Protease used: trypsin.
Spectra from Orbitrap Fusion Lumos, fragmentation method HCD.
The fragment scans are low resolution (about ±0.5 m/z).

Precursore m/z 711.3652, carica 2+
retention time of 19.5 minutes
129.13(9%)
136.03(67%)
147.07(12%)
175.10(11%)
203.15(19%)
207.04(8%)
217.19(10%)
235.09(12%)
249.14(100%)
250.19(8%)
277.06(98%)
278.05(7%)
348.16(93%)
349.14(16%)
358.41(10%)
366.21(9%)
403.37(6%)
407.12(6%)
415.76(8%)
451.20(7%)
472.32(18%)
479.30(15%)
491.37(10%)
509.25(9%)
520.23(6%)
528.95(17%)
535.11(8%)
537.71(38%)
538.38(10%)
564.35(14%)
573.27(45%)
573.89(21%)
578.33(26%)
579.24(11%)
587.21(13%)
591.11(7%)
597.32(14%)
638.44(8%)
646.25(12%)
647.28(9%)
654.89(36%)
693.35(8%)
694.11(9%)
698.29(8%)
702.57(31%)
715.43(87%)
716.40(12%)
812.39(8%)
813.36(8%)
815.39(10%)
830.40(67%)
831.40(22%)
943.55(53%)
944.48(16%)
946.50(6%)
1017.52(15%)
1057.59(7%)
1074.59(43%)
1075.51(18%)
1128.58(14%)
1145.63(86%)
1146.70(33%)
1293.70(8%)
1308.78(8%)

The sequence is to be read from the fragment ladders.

Precursor m/z = 711.3652, charge = 2+, neutral mass = 1420.716 Da.

y series, reading in from the C-terminus, initial value water plus a proton (19.018):
y1 147.07: +128.05 = K/Q
y? 491.37: +344.30 = a stretch of undetermined residues
y? 578.33: +86.96 = S
y? 715.43: +137.10 = H
y? 830.40: +114.97 = D
y? 943.55: +113.15 = L/I
y? 1074.59: +131.04 = M
y? 1145.63: +71.04 = A
y? 1308.78: +163.15 = Y
Delta mass, final y ion to intact peptide (MH+): 112.94 = L/I

The b series is read from the N-terminus and starts from a proton (1.007):
b2 277.06: +276.05 = tentatively E + F, or E + M(+15.99), or L/I + Y, order unknown
b3 348.16: +71.10 = A
b4 479.30: +131.14 = M

That gives LYAMLDHS<gap 344.30>(K/Q); these steps do not settle the rest. Each L may be isoleucine.

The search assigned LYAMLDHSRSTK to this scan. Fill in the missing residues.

RST accounts for the 344.30 gap (calc. 344.181).
Calculated mass 1420.713 Da; observed 1420.716 Da.

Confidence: 99%
Ion assignments: y1-H2O 129.13, Imm-Y 136.03, y1 147.07, a2 249.14, b2 277.06, b3 348.16, y6++ 358.41, y7++ 415.76, a4 451.20, y8++ 472.32, b4 479.30, y4 491.37, y9-H2O++ 528.95, y9++ 537.71, a5 564.35, y10++ 573.27, y5 578.33, y5 isotope 579.24, b11++ 638.44, y11++ 654.89, p-H2O++ 702.57, y6 715.43, y6 isotope 716.40, y7-H2O 812.39, y7-NH3 813.36, y7 830.40, y7 isotope 831.40, y8 943.55, y8 isotope 944.48, y9-NH3 1057.59, y9 1074.59, y9 isotope 1075.51, y10-NH3 1128.58, y10 1145.63, y10 isotope 1146.70, y11 1308.78